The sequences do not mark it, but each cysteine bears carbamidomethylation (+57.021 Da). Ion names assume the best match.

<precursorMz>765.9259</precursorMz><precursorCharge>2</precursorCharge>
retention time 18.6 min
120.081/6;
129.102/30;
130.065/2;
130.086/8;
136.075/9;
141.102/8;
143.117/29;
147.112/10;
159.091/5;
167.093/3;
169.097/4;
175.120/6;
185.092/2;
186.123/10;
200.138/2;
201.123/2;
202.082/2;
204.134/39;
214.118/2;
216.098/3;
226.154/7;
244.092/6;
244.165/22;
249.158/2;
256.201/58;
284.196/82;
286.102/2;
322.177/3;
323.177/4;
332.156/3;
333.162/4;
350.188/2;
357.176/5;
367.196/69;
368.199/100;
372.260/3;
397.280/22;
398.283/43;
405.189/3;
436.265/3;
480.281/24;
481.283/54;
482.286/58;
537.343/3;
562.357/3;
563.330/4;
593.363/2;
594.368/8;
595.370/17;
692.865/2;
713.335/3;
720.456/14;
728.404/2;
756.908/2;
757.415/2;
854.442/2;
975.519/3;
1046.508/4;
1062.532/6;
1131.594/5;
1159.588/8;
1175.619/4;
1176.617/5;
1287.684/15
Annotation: no ion series assigned
Candidate sequences: unknown
Neutral mass: 1529.837 Da

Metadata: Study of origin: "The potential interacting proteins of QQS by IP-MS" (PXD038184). The specimen is from Arabidopsis thaliana. Sample conditions: material: anthers; time: flower stage 12-15; extract: immunoprecipitate. enzyme=trypsin. Spectra were acquired by HCD fragmentation; the instrument was LTQ.